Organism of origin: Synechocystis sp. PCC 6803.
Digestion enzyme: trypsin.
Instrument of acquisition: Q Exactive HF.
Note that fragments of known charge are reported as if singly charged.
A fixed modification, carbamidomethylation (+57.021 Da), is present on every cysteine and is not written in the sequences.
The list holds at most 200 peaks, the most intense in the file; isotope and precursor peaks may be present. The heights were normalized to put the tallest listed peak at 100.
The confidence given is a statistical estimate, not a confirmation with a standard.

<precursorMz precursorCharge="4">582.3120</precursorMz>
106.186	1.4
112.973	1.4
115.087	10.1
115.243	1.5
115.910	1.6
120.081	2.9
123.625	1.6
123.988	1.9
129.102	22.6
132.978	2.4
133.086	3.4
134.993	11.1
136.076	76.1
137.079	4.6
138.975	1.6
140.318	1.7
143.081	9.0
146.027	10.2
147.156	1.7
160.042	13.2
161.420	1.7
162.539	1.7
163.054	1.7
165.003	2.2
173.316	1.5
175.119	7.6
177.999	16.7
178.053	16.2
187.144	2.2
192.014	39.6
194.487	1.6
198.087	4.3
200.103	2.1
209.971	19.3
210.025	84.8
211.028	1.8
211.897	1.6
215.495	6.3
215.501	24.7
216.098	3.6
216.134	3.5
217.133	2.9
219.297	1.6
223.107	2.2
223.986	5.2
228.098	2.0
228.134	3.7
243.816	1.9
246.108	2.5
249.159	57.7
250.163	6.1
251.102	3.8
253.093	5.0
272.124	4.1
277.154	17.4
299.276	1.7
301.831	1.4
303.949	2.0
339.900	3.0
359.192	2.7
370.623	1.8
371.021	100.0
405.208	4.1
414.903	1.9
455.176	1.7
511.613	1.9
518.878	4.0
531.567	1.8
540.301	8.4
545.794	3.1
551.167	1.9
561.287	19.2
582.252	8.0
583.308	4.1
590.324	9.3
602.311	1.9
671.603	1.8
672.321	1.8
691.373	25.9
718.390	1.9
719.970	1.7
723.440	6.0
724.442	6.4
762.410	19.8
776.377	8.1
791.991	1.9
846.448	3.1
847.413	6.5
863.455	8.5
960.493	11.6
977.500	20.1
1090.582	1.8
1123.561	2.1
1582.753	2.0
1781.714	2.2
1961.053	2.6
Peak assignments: y1 (175.12), y3 (405.21), y5 (590.32), y6 (691.37), y7 (762.41), y8 (863.46), y9 (977.50), y10 (1090.58), y10^2 (545.79), y16^2 (846.45), b2 (277.15), b11 (1123.56), a2 (249.16), SGT-H2O internal (228.10), SGT internal (246.11), KTE internal (359.19), immonium Y (136.08), immonium Y M+1 (137.08), a2 M+1 (250.16)
Best candidate: IYSGTLSKGDTILNTATGKTER, very strong, 99%
Modified residues: none; Chemical formula: C99H168N28O36; Theoretical neutral mass: 2325.2176 Da; Error: +0.6 ppm; Cleavages seen: 11 of 21; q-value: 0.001; Protein match: Elongation factor G 1 (fusA, P28371); Location: 328-349; Protein's organism: Synechocystis sp.; Measured neutral mass: 2325.219 Da